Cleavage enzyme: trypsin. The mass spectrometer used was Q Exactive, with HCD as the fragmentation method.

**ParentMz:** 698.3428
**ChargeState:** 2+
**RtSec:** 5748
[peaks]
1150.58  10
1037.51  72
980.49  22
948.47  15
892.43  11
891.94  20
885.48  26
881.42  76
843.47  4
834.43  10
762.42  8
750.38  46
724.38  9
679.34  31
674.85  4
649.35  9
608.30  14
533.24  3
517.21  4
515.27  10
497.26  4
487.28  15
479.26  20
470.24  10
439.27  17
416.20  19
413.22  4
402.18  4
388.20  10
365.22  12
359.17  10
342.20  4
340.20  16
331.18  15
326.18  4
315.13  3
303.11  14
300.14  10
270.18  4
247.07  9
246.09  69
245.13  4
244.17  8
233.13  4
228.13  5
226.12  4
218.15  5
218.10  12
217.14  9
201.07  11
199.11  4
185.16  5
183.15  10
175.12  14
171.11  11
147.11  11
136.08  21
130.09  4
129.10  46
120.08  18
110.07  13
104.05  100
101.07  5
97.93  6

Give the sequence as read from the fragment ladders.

Since the precursor at m/z 698.3428 has charge 2+, its neutral mass is 1394.671 Da.

y ladder from the C-terminus, baseline water + proton = 19.018:
y1 147.11: +128.09 = K
y2 218.15: +71.04 = A
y3 365.22: +147.07 = F
y4 479.26: +114.04 = N
y5 608.30: +129.04 = E
y6 679.34: +71.04 = A
y7 750.38: +71.04 = A
y8 881.42: +131.04 = M
y9 980.49: +99.07 = V
y10 1037.51: +57.02 = G
y11 1150.58: +113.07 = L/I
Beyond the last y ion, up to the whole peptide (MH+): 245.10 = a gap consistent with M + N

The b series is read from the N-terminus and starts from a proton (1.007):
b? 246.09: +245.08 = a gap consistent with M + N
b? 359.17: +113.08 = L/I
b? 416.20: +57.03 = G

Reading, N- to C-terminus: [245.08 Da]LGVMAAENFAK (unresolved stretches are given as masses). L stands for leucine or isoleucine, which have the same mass.

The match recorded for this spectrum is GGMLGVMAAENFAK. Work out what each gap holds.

GGM weighs 245.083, for the gap of 245.08.
The peptide's calculated mass is 1394.669 Da.

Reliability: 99%
Matched peaks: 104.05 immonium M; 881.42 y8; 1037.51 y10; 246.09 b3; 750.38 y7; 129.10 y1-H2O; 679.34 y6; 980.49 y9; 479.26 y4; 416.20 b5; 120.08 immonium F; 331.18 a4; 608.30 y5; 365.22 y3; 218.10 a3; 147.11 y1; 171.11 internal-LG; 359.17 b4; 1150.58 y11; 388.20 a5; 217.14 internal-ML-CO; 218.15 y2; 130.09 y1-NH3; 245.13 internal-ML; 497.26 b6-H2O; 270.18 internal-LGV